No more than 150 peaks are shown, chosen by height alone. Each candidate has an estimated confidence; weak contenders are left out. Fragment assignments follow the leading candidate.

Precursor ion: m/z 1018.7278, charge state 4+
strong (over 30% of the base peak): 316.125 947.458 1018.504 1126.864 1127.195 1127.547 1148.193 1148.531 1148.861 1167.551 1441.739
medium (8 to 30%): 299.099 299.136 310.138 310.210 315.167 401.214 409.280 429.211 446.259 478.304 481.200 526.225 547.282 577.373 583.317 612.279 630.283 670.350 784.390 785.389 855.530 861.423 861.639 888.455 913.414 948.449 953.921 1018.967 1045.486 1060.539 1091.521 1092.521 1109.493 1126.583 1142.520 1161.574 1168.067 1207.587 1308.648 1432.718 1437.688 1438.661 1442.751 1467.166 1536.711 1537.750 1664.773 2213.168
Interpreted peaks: 446.259: y4; 583.317: y5 +H; 670.350: y6 +S; 784.390: y7 +N; 947.458: y8 +Y; 1060.539: y9 +L; 1207.587: y10 +F; 1308.648: y11 +T; 1437.688: y12 +E; 861.423: y15++ +GQV; 1167.551: y21++; 1467.166: y26++; 1148.193: y31+++; 316.125: b4; 429.211: b5 +I; 630.283: b7 +NS; 1664.773: y30-NH3++; 299.099: b4-NH3; 526.225: b6-NH3; 612.279: b7-H2O; 401.214: a5; 299.136: NSP internal; 310.138: PPD internal; 315.167: INS internal; 785.389: y7 isotope; 1148.531: y31+++ isotope; 1148.861: y31+++ 2nd isotope
Ranking: {"NSGGINSPPDSIVM(ox)ESHPSWGQGGQVETFLYNSHGIEK": "high"}
Modified residues: oxidation on M14
Monoisotopic mass: 4070.8705 Da
Intensity explained: 52%
Bonds covered: 15 of 37
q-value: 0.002
Protein match: Intermediate filament protein ifb-2 (ifb-2, Q19286)
Protein's organism: Caenorhabditis elegans
Order not fixed by the main ion series: N1-G4, N6-S7, P8-I12, V13-H17, P18-G23, G24-V26, G35-K38

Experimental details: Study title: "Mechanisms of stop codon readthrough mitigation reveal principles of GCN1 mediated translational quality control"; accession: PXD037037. Species in the dataset: Caenorhabditis elegans and Homo sapiens. The proteins underwent trypsin digestion. Fragment spectra were generated by HCD and measured on Q Exactive HF.